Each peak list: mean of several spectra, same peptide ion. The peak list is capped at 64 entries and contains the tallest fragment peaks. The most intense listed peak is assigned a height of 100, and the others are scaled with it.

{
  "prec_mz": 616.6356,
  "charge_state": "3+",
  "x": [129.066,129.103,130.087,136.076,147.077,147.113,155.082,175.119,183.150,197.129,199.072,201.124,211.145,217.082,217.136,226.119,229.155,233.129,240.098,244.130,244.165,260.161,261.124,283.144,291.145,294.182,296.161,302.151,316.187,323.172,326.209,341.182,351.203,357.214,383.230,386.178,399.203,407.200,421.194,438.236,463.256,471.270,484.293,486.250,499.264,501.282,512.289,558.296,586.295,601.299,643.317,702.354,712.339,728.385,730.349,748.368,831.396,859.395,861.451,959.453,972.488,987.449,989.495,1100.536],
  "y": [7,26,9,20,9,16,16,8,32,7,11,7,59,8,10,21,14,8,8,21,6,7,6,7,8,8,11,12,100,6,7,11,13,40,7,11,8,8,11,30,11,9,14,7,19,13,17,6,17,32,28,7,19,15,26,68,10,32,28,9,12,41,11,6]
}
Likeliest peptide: RDNLSGSEQIFYSGFK
Probability: 0.99
Mods: none; Calculated monoisotopic mass: 1846.8850 Da; Intensity explained: 49%; Order not fixed by the main ion series: R1-N3
Identified fragments: 129.103 (y1-H2O) | 130.087 (y1-NH3) | 136.076 (imm Y) | 147.113 (y1) | 199.072 (int. SE-H2O) | 201.124 (int. LS) | 217.082 (int. SE) | 294.182 (y2) | 351.203 (y3) | 386.178 (b3) | 438.236 (y4) | 471.270 (a4) | 486.250 (y8-H2O++) | 499.264 (b4) | 558.296 (a5) | 586.295 (b5) | 601.299 (y5) | 643.317 (b6) | 702.354 (a7) | 712.339 (b7-H2O) | 730.349 (b7) | 748.368 (y6) | 831.396 (a8) | 859.395 (b8) | 861.451 (y7) | 959.453 (a9) | 972.488 (y8-NH3) | 987.449 (b9) | 1100.536 (b10)

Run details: The sample analysed here came from Escherichia coli. Fragmentation used: HCD.